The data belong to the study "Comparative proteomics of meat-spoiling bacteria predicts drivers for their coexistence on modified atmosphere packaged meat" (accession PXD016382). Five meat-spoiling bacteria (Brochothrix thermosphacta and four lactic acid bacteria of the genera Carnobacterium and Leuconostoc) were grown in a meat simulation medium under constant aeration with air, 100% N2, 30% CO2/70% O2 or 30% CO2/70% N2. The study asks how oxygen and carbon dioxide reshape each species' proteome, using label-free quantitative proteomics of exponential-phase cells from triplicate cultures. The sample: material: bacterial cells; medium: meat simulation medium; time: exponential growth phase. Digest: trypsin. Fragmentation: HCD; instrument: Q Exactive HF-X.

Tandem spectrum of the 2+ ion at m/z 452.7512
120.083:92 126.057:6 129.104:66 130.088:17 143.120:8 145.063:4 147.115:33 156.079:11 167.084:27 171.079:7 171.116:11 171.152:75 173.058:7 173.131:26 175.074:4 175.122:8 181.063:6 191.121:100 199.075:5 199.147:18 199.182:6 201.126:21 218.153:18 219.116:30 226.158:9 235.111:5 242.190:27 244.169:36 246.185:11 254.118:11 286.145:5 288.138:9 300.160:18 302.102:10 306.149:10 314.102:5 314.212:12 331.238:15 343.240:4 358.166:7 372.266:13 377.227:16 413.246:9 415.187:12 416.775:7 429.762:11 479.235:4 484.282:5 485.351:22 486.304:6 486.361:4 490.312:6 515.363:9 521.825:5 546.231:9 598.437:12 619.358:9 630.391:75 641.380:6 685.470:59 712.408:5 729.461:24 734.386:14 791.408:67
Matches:
* IGDEIMVK | confident, 99%
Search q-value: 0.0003
Protein's organism: Brochothrix thermosphacta
Precursor neutral mass: 903.488 Da
Stretches of unproven order: none
Annotated peaks: 791.408 = y7 | 129.104 = y1-H2O | 147.115 = y1 | 130.088 = y1-NH3 | 377.227 = y3 | 734.386 = y6 | 415.187 = b4 | 171.116 = b2 | 246.185 = y2 | 619.358 = y5 | 143.120 = a2 | 490.312 = y4 | 286.145 = b3